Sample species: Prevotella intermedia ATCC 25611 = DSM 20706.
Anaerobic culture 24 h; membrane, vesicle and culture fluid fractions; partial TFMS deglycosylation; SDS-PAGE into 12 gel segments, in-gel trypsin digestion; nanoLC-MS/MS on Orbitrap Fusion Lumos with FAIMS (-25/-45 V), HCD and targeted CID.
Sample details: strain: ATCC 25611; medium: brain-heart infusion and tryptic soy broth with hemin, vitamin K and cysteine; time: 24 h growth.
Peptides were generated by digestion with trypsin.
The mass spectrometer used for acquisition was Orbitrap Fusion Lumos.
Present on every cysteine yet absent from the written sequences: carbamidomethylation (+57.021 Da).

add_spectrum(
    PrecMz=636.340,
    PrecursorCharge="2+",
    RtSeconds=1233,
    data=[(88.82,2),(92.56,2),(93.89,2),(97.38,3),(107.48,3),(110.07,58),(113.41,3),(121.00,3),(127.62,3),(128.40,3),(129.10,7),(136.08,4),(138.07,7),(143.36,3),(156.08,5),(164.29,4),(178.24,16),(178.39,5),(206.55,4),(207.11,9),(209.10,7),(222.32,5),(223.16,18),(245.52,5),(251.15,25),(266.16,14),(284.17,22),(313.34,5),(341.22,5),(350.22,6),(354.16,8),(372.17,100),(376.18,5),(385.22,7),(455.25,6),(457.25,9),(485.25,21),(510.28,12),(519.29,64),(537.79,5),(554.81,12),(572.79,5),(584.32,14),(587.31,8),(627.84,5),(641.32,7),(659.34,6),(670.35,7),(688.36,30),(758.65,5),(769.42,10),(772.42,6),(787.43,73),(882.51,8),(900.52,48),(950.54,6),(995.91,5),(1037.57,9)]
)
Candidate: YAHIVTTTTHK (0.99)
Chemical formula: C57H90N16O17
Calculated monoisotopic mass: 1270.6670 Da
Share of listed intensity explained: 80%
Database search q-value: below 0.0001
Source protein: Serine hydroxymethyltransferase (glyA, A0A2G8I1R4)
Location: 212-222
Neutral mass: 1270.665 Da
Residues whose order the peaks leave open: H10-K11
Explained peaks:
ion	m/z
b_3	372.17
y_7	787.43
y_9++	519.29
H immonium	110.07
y_8	900.52
y_6	688.36
HI internal	251.15
y_2	284.17
b_4	485.25
HI-CO internal	223.16
b_5	584.32
y_2-H2O	266.16
y_9-H2O++	510.28
y_10++	554.81
y_7-H2O	769.42
y_9	1037.57
a_4	457.25
a_2	207.11
y_8-H2O	882.51
b_3-H2O	354.16
y_5	587.31
y_3	385.22
AH internal	209.10
y_1-H2O	129.10
y_6-H2O	670.35
HIV internal	350.22
Y immonium	136.08